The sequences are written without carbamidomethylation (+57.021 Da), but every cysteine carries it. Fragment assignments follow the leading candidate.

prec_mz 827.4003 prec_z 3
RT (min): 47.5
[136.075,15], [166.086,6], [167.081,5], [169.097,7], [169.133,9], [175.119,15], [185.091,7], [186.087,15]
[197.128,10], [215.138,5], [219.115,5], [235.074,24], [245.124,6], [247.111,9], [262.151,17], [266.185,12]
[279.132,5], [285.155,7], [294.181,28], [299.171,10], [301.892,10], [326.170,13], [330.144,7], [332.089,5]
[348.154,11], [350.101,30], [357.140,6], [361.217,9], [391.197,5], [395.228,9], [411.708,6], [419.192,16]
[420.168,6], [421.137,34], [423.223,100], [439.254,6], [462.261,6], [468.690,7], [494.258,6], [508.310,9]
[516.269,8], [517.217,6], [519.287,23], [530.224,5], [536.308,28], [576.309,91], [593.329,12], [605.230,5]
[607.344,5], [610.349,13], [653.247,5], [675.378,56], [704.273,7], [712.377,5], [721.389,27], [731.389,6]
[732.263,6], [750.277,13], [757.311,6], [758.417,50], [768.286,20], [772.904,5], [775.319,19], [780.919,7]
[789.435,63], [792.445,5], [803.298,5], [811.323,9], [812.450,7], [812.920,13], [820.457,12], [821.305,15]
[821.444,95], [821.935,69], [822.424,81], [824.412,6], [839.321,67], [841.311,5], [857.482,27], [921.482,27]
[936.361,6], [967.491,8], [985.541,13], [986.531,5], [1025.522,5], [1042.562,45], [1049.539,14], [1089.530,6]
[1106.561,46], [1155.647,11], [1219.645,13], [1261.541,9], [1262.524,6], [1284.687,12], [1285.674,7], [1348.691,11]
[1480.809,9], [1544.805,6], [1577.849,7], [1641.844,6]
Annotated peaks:
* 136.075 = imm Y
* 167.081 = int(PS-H2O)
* 169.097 = int(AP)
* 169.133 = int(PV-CO)
* 175.119 = y1
* 185.091 = int(PS)
* 186.087 = int(GQ)
* 197.128 = int(PV)
* 219.115 = int(VM[Oxidation]-CO)
* 235.074 = b2
* 245.124 = y2-NH3
* 247.111 = int(VM[Oxidation])
* 262.151 = y2
* 285.155 = int(GQV)
* 294.181 = int(PPV)
* 299.171 = int(IGQ)
* 326.170 = int(PVE)
* 330.144 = int(PSY-H2O)
* 332.089 = b3-H2O
* 348.154 = int(PSY)
* 350.101 = b3
* 357.140 = b4-CH4SO
* 361.217 = y3
* 411.708 = y8^2+
* 419.192 = int(APSY)
* 421.137 = b4
* 423.223 = int(PPVE)
* 439.254 = int(PVEI)
* 462.261 = y4
* 516.269 = y10-H2O^2+
* 519.287 = y5
* 536.308 = int(PPVEI)
* 576.309 = y6
* 593.329 = int(PPVEIG)
* 675.378 = y7
* 750.277 = b7-H2O
* 758.417 = y8-CH4SO
* 768.286 = b7
* 772.904 = y15^2+
* 775.319 = b8-CH4SO
* 811.323 = a8
* 812.920 = y16-NH3^2+
* 821.305 = b8-H2O
* 839.321 = b8
* 857.482 = y9-CH4SO
* 921.482 = y9
* 985.541 = y10-CH4SO
* 1042.562 = y11-CH4SO
* 1049.539 = y10
* 1089.530 = y11-NH3
* 1106.561 = y11
* 1155.647 = y12-CH4SO
* 1219.645 = y12
* 1261.541 = b12
* 1284.687 = y13-CH4SO
* 1348.691 = y13
* 1480.809 = y15-CH4SO
* 1544.805 = y15
* 1641.844 = y16
Leading candidate: M[Oxidation]SDAPSYAPPVEIGQVM[Oxidation]VGGTVSR (confidence 99%)
Mods: oxidation on M1 and oxidation on M17
Chemical formula: C105H170N28O37S2
Monoisotopic mass: 2479.1723 Da
Intensity explained: 66%
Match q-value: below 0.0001
Neutral mass: 2479.179 Da

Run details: Digested with trypsin. Tandem mass spectra were obtained on Q Exactive by means of HCD fragmentation.